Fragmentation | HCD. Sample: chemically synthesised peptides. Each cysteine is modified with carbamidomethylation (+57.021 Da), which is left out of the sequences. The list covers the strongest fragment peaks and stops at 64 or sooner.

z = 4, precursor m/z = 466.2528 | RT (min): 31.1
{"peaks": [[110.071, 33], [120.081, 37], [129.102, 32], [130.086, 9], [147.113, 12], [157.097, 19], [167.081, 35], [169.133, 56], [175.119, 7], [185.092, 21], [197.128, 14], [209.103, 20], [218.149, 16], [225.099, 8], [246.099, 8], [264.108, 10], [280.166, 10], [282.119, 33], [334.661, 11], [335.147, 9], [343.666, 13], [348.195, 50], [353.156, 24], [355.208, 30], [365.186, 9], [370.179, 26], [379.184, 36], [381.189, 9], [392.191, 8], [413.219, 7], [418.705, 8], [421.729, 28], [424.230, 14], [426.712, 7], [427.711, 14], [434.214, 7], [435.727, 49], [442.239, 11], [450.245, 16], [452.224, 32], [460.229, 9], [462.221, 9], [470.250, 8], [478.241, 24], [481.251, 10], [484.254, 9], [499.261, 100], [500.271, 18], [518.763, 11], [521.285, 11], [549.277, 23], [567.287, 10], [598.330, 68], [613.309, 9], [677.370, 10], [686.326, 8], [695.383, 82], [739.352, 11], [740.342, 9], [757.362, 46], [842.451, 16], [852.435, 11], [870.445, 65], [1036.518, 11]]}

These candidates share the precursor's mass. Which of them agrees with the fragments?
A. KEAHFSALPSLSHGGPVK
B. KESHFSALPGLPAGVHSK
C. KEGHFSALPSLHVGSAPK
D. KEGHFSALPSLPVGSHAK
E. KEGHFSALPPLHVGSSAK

D fits best.

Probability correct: 99%
Fragment annotation: y5 (499.261); y7 (695.383); y6 (598.330); b8 (870.445); internal PV-CO (169.133); y7^2 (348.195); b8^2 (435.727); b7 (757.362); imm. F (120.081); b7^2 (379.184); internal PS-H2O (167.081); internal GSH (282.119); imm. H (110.071); y1-H2O (129.102); b4 (452.224); y3 (355.208); b7-H2O^2 (370.179); internal GSHA (353.156); internal PVGSH (478.241); internal PVGSHA (549.277); internal PS (185.092); internal HA (209.103); internal VG (157.097); a8 (842.451); y2 (218.149); internal PV (197.128); y4-H2O (424.230); b6^2 (343.666); y1 (147.113); b6-H2O^2 (334.661); b10-H2O^2 (518.763); b10-H2O (1036.518); y4 (442.239); b8-H2O (852.435); b7-H2O (739.352); y7-H2O (677.370); internal GSH-H2O (264.108); y5-H2O (481.251); b7-NH3 (740.342); y1-NH3 (130.086); b9^2 (484.254); internal VGSH (381.189); internal SH (225.099); b6 (686.326); b4-H2O (434.214)